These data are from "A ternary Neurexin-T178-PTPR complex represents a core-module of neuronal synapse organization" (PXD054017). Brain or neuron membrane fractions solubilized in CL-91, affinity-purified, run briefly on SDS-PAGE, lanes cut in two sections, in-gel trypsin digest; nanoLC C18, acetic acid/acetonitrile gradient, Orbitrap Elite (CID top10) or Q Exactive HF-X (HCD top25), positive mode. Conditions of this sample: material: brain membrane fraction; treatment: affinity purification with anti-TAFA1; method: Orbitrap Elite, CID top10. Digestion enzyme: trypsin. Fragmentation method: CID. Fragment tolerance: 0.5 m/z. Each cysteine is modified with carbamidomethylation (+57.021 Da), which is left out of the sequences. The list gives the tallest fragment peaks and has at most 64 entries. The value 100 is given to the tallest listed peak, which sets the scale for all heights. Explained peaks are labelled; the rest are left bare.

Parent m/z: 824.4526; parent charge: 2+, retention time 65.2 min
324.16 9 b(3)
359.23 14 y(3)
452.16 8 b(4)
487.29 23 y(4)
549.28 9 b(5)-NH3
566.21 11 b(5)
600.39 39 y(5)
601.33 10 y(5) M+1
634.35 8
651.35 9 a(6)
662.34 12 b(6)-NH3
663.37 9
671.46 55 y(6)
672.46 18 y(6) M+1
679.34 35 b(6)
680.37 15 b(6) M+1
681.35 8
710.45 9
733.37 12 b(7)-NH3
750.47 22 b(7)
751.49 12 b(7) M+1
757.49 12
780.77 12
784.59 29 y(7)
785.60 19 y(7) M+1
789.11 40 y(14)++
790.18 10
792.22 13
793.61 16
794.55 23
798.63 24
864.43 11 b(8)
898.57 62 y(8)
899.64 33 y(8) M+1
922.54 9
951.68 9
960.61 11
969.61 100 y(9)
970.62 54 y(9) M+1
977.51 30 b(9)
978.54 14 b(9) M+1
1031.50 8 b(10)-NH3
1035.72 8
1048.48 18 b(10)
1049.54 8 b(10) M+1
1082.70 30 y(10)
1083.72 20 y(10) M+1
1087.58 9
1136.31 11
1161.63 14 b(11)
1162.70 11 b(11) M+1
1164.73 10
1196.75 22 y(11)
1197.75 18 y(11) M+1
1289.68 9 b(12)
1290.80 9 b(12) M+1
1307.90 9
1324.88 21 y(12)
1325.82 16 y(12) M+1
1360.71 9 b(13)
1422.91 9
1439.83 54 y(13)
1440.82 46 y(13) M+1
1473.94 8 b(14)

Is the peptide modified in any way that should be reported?
No.

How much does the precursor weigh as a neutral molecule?
It is 1646.891 Da, since (m/z − 1.00728) × 2 gives that value.

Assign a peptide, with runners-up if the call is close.
AHDQNLANLALQALR (confidence 0.99)

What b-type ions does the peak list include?
b3, b4, b5, b6, b7, b8, b9, b10, b11, b12, b13 and b14.

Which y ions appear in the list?
y3, y4, y5, y6, y7, y8, y9, y10, y11, y12, y13 and y14.